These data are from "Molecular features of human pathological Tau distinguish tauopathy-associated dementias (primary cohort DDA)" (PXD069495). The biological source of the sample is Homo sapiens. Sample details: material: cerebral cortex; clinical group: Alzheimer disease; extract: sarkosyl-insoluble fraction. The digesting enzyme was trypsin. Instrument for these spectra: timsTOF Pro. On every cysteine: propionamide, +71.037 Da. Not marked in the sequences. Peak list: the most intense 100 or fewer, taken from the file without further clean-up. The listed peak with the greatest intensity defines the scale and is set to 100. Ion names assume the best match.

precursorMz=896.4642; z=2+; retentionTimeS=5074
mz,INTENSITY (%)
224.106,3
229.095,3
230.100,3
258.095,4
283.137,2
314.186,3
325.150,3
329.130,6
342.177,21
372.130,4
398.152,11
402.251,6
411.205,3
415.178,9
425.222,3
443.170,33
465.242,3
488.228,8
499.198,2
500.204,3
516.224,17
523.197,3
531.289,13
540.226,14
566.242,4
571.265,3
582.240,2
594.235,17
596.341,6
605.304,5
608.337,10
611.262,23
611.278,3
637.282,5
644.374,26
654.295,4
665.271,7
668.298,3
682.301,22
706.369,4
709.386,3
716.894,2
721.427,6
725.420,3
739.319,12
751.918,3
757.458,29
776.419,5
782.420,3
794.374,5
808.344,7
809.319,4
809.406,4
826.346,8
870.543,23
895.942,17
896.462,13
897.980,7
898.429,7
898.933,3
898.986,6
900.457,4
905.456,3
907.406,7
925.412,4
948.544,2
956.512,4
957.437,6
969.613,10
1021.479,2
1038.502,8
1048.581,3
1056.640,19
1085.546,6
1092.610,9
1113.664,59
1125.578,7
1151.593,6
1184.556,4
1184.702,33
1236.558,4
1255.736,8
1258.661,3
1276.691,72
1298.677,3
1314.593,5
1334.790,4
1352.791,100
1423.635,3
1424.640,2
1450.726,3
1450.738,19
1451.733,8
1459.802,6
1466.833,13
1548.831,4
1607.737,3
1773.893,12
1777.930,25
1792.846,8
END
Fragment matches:
mz,ion
608.337,y5
721.427,y6 +I
948.544,y8 +NI
1092.610,y10 +GS
1276.691,y12 +PS
1450.738,y13 +C
782.420,y14²⁺ +L
229.095,b2 +NN
342.177,b3 +L
516.224,b4 +C
1184.556,b11
1258.661,y12-H2O
325.150,b3-NH3
499.198,b4-NH3
682.301,b6-H2O
739.319,b7-H2O
826.346,b8-H2O
314.186,a3
488.228,a4
896.462,precursor²⁺
1451.733,y13 13C
ID: NNLCPSGSNIISNLFK, probable, 90%
Modified residues: only the fixed ones | Calculated monoisotopic mass: 1790.8985 Da | Precursor mass error: +8.5 ppm | Share of listed intensity explained: 25% | Taxon: Homo sapiens | Observed mass: 1790.914 Da | Order not fixed by the main ion series: P5-S6, G7-S8, N9-I10, S12-K16